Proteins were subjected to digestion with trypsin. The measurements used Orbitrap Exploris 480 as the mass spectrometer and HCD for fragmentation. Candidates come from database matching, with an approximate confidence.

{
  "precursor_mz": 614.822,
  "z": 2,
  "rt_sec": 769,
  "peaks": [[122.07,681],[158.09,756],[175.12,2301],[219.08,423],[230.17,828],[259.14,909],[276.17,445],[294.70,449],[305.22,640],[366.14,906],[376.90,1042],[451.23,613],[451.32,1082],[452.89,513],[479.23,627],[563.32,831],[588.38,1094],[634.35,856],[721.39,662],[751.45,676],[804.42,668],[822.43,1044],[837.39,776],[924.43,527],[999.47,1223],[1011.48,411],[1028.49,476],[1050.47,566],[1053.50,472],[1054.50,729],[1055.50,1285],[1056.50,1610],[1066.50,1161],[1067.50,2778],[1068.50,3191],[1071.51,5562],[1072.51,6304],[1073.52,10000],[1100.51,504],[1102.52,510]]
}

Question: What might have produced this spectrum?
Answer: [TMTpro]-SGNASTMTR
Probability correct: 0.99

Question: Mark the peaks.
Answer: 158.09 = y1-NH3+ | 175.12 = y1+ | 259.14 = y2-NH3+ | 276.17 = y2+ | 305.22 = intact tag | 563.32 = b3+ | 634.35 = b4+ | 721.39 = b5+ | 804.42 = b6-H2O+ | 822.43 = b6+ | 837.39 = y8+

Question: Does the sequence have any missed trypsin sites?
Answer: Missed sites: 0.

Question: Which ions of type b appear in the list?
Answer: b3, b4, b5 and b6.